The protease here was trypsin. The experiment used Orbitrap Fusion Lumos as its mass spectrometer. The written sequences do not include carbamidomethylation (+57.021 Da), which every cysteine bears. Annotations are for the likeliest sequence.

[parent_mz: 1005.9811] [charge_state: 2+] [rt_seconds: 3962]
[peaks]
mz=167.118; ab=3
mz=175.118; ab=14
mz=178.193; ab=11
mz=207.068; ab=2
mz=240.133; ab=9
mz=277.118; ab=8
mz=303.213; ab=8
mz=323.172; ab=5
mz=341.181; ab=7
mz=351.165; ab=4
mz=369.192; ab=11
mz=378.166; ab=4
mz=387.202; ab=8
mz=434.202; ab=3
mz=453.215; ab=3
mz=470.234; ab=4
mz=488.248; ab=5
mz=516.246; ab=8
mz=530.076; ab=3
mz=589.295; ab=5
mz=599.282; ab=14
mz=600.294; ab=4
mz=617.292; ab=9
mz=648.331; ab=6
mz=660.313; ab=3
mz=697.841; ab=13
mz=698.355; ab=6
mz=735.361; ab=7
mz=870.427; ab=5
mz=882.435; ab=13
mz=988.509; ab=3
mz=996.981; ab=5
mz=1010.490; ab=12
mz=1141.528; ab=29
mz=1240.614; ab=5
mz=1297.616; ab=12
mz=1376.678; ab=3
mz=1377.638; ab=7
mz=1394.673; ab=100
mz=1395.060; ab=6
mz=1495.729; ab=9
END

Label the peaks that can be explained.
[(175.118, "y1 +R"), (303.213, "y2 +K"), (648.331, "y5 +SEE"), (735.361, "y6 +S"), (882.435, "y7 +F"), (1010.490, "y8 +Q"), (1141.528, "y9 +M"), (1297.616, "y11 +GV"), (1394.673, "y12 +P"), (697.841, "y12++"), (1495.729, "y13 +T"), (240.133, "b2 +[Gln->pyro-Glu]-QK"), (387.202, "b3 +F"), (516.246, "b4 +E"), (617.292, "b5 +T"), (870.427, "b8 +PGV"), (1377.638, "y12-NH3"), (369.192, "b3-H2O"), (599.282, "b5-H2O"), (488.248, "a4"), (589.295, "a5"), (996.981, "precursor-H2O++"), (277.118, "internal FE"), (378.166, "internal FET"), (660.313, "internal PGVMQF")]

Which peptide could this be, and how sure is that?
[Gln->pyro-Glu]-QKFETPGVMQFSSEEKR
Certainty: 99%

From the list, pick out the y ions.
y1, y2, y5, y6, y7, y8, y9, y11, y12 and y13.